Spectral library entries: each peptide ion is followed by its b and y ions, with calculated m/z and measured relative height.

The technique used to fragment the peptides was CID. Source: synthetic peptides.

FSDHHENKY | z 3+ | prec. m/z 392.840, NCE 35
(182.0812 0.325) [y1]|(212.6132 0.005) [y3²⁺]|(235.1077 0.083) [b2]|(277.1345 0.011) [y4²⁺]|(310.1761 0.118) [y2]|(312.6299 0.116) [b5²⁺]|(345.6639 0.087) [y5²⁺]|(350.1347 0.051) [b3]|
(377.1512 0.437) [b6²⁺]|(414.1934 0.533) [y6²⁺]|(424.2191 0.162) [y3]|(434.1726 0.246) [b7²⁺]|(471.7068 0.567) [y7²⁺]|(487.1936 0.050) [b4]|(498.2201 0.524) [b8²⁺]|(515.2228 1.000) [y8²⁺]|
(553.2617 0.023) [y4]|(624.2525 0.004) [b5]|(690.3206 0.031) [y5]|(827.3795 0.002) [y6]

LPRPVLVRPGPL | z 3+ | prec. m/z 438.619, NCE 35
(132.1019 0.006) [y1]|(184.1263 0.002) [b3²⁺]|(211.1441 0.014) [b2]|(229.1547 0.050) [y2]|(232.6526 0.005) [b4²⁺]|(270.1686 0.001) [y5²⁺]|(282.1868 0.062) [b5²⁺]|(286.1761 0.004) [y3]|
(319.7029 0.061) [y6²⁺]|(338.7289 0.257) [b6²⁺]|(367.2452 0.012) [b3]|(376.2449 0.079) [y7²⁺]|(383.2289 0.353) [y4]|(388.2631 0.083) [b7²⁺]|(425.7791 0.001) [y8²⁺]|(464.2980 0.001) [b4]|
(466.3136 1.000) [b8²⁺]|(474.3055 0.009) [y9²⁺]|(514.8400 0.006) [b9²⁺]|(539.3300 0.167) [y5]|(543.3508 0.971) [b10²⁺]|(552.3560 0.097) [y10²⁺]|(563.3664 0.271) [b5]|(591.8771 0.020) [b11²⁺]|
(600.8824 0.551) [y11²⁺]|(638.3984 0.377) [y6]|(676.4504 0.124) [b6]|(751.4825 0.045) [y7]|(775.5189 0.002) [b7]|(947.6036 0.001) [y9]

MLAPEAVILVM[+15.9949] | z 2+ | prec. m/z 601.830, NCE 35
(245.1318 0.010) [b2]|(265.1216 0.085) [y2]|(316.1689 0.086) [b3]|(378.2057 0.215) [y3]|(413.2217 0.005) [b4]|(491.2898 1.000) [y4]|(542.2643 0.100) [b5]|(590.3582 0.102) [y5]|
(613.3014 0.082) [b6]|(661.3953 0.034) [y6]|(712.3698 0.903) [b7]|(790.4379 0.010) [y7]|(825.4539 0.216) [b8]|(887.4907 0.138) [y8]|(938.5380 0.118) [b9]|(958.5278 0.043) [y9]|
(1037.6063 0.267) [b10]|(1071.6118 0.010) [y10]

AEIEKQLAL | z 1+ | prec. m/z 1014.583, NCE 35
(314.1711 0.014) [b3]|(443.2137 0.103) [b4]|(444.2816 0.011) [y4]|(571.3086 0.095) [b5]|(572.3766 0.080) [y5]|(699.3672 0.328) [b6]|(701.4192 0.057) [y6]|(812.4512 0.650) [b7]|
(814.5033 0.070) [y7]|(883.4883 1.000) [b8]|(943.5459 0.005) [y8]

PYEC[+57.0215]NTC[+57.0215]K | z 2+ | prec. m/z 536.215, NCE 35
(261.1234 0.269) [b2]|(307.1435 0.076) [y2]|(390.1660 0.159) [b3]|(406.1573 0.004) [y6²⁺]|(408.1911 0.069) [y3]|(487.6890 0.104) [y7²⁺]|(522.2341 0.129) [y4]|(550.1966 0.051) [b4]|
(664.2396 0.032) [b5]|(682.2647 0.412) [y5]|(765.2872 0.017) [b6]|(811.3073 1.000) [y6]|(925.3179 0.038) [b7]|(974.3706 0.371) [y7]

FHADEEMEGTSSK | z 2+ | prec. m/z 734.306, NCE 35
(285.1346 0.406) [b2]|(321.1768 0.042) [y3]|(356.1717 0.086) [b3]|(365.1456 0.002) [b6²⁺]|(422.2245 0.021) [y4]|(430.6658 0.002) [b7²⁺]|(471.1987 0.090) [b4]|(479.2460 0.108) [y5]|
(495.1871 0.003) [b8²⁺]|(499.2108 0.002) [y9²⁺]|(523.6978 0.053) [b9²⁺]|(592.2428 0.003) [y11²⁺]|(600.2413 0.077) [b5]|(608.2886 0.070) [y6]|(617.7377 0.014) [b11²⁺]|(660.7723 0.370) [y12²⁺]|
(661.2537 0.370) [b12²⁺]|(729.2839 0.010) [b6]|(739.3291 0.031) [y7]|(860.3243 0.045) [b7]|(868.3717 0.083) [y8]|(989.3669 0.113) [b8]|(997.4142 0.114) [y9]|(1046.3884 0.094) [b9]|
(1112.4412 0.311) [y10]|(1147.4360 0.061) [b10]|(1183.4783 1.000) [y11]|(1321.5001 0.017) [b12]

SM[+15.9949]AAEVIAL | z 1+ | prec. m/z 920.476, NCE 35
(306.1118 0.015) [b3]|(316.2231 0.006) [y3]|(377.1489 0.022) [b4]|(415.2915 0.003) [y4]|(506.1915 0.056) [b5]|(544.3341 0.018) [y5]|(605.2599 0.308) [b6]|(615.3712 0.007) [y6]|
(686.4083 0.013) [y7]|(718.3440 0.763) [b7]|(789.3811 1.000) [b8]|(833.4437 0.001) [y8]

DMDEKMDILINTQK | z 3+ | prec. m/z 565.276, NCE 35
(247.0747 0.089) [b2]|(275.1714 0.012) [y2]|(302.1767 0.084) [y5²⁺]|(310.1232 0.002) [b5²⁺]|(358.7187 0.248) [y6²⁺]|(362.1017 0.027) [b3]|(375.6435 0.004) [b6²⁺]|(376.2191 0.055) [y3]|
(415.2607 0.044) [y7²⁺]|(433.1570 0.040) [b7²⁺]|(489.6990 0.140) [b8²⁺]|(490.2620 0.594) [y4]|(491.1442 0.180) [b4]|(538.2944 0.067) [y9²⁺]|(546.2410 0.576) [b9²⁺]|(602.3419 0.120) [y10²⁺]|
(602.7830 0.120) [b10²⁺]|(603.3461 1.000) [y5]|(619.2392 0.042) [b5]|(659.8045 0.042) [b11²⁺]|(666.8632 0.077) [y11²⁺]|(710.3284 0.048) [b12²⁺]|(716.4301 0.394) [y6]|(724.3767 0.785) [y12²⁺]|
(750.2797 0.022) [b6]|(774.3577 0.048) [b13²⁺]|(789.8969 0.010) [y13²⁺]|(829.5142 0.018) [y7]|(865.3066 0.115) [b7]|(944.5411 0.006) [y8]|(978.3907 0.411) [b8]|(1075.5817 0.004) [y9]|
(1091.4747 0.148) [b9]|(1204.5588 0.006) [b10]|(1419.6494 0.001) [b12]

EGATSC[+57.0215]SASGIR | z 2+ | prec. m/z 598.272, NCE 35
(175.1190 0.070) [y1]|(187.0713 0.009) [b2]|(258.1085 0.040) [b3]|(288.2030 0.080) [y2]|(345.2245 0.330) [y3]|(359.1561 0.041) [b4]|(375.6818 0.042) [y7²⁺]|(419.1978 0.029) [y8²⁺]|
(432.2565 0.512) [y4]|(446.1881 0.039) [b5]|(469.7216 0.134) [y9²⁺]|(503.2936 0.237) [y5]|(505.2402 0.104) [y10²⁺]|(533.7509 0.044) [y11²⁺]|(590.3256 1.000) [y6]|(606.2188 0.006) [b6]|
(693.2509 0.019) [b7]|(750.3563 0.570) [y7]|(764.2880 0.047) [b8]|(837.3883 0.466) [y8]|(851.3199 0.029) [b9]|(908.3414 0.018) [b10]|(938.4360 0.170) [y9]|(1009.4731 0.020) [y10]|
(1021.4255 0.045) [b11]|(1066.4946 0.012) [y11]